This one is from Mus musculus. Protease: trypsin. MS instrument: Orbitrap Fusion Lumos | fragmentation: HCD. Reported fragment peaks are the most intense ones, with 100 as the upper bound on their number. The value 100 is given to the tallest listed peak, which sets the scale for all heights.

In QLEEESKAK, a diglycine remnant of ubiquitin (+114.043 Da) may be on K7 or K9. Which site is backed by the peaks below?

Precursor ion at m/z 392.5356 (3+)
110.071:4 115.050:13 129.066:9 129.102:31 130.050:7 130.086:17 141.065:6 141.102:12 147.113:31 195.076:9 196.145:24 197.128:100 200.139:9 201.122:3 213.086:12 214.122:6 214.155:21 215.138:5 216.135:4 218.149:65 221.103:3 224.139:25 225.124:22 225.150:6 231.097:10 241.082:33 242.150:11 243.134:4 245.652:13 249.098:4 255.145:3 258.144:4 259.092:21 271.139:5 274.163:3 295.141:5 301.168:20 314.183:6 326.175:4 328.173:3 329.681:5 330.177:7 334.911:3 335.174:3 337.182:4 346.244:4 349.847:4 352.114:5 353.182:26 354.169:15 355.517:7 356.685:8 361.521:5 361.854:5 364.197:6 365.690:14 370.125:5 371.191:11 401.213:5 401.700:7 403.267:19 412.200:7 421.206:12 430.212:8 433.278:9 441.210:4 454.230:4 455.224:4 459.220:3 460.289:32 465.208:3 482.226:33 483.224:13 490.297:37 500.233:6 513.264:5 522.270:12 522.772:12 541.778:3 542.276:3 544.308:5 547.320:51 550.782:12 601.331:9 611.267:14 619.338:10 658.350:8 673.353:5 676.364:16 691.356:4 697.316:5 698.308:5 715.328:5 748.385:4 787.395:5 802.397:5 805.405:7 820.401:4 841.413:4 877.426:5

Result: site K7, QLEEESK(+114.04)AK. Supporting ion data: y1 at 147.113 and y2 at 218.149. Fit: K7, not K9.

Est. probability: 99%
Fragment matches:
y1-H2O 129.102
y1-NH3 130.086
y1 147.113
y2-H2O 200.139
y2-NH3 201.122
a2 214.155
y2 218.149
b2-H2O 224.139
b2-NH3 225.124
b2 242.150
y4^2+ 274.163
y5-H2O^2+ 329.681
y8^3+ 349.847
b3-H2O 353.182
b3-NH3 354.169
b3 371.191
internal SK(+114.04)A 401.213
internal ESK(+114.04)-H2O 441.210
internal ESK(+114.04) 459.220
y3 460.289
b4-H2O 482.226
b4 500.233
y4 547.320
b5-H2O 611.267
y5-H2O 658.350
y5 676.364
y6-H2O 787.395
y6 805.405